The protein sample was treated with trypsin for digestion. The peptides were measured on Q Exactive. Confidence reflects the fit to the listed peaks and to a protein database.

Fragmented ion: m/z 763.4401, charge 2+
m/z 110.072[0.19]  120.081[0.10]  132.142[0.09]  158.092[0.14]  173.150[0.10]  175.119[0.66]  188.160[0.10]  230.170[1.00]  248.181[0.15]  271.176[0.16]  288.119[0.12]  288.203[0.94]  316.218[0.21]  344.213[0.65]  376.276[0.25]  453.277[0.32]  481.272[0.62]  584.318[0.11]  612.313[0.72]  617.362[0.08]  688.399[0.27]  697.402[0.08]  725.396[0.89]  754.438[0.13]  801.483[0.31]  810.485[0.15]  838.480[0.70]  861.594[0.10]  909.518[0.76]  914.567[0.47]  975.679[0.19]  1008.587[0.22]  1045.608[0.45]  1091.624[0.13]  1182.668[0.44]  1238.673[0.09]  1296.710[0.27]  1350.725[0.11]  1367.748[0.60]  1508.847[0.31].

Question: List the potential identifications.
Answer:
1. (+229.16)-NHMLIAVTELR: 99%

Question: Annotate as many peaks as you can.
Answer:
230.170 tag ion
288.203 y2
725.396 b4
909.518 b6
612.313 b3
838.480 b5
175.119 y1
344.213 b1
481.272 b2
914.567 y8
1045.608 y9
1182.668 y10
453.277 a2
801.483 y7
688.399 y6
1008.587 b7
316.218 a1
110.072 Imm-H
271.176 y2-NH3
810.485 a5
158.092 y1-NH3
754.438 prec-H2O(2+)
1091.624 b8-H2O
584.318 a3
1238.673 b9
617.362 y5
697.402 a4

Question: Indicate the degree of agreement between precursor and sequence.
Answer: Since the calculated m/z is 763.4397, the error works out to +0.5 ppm.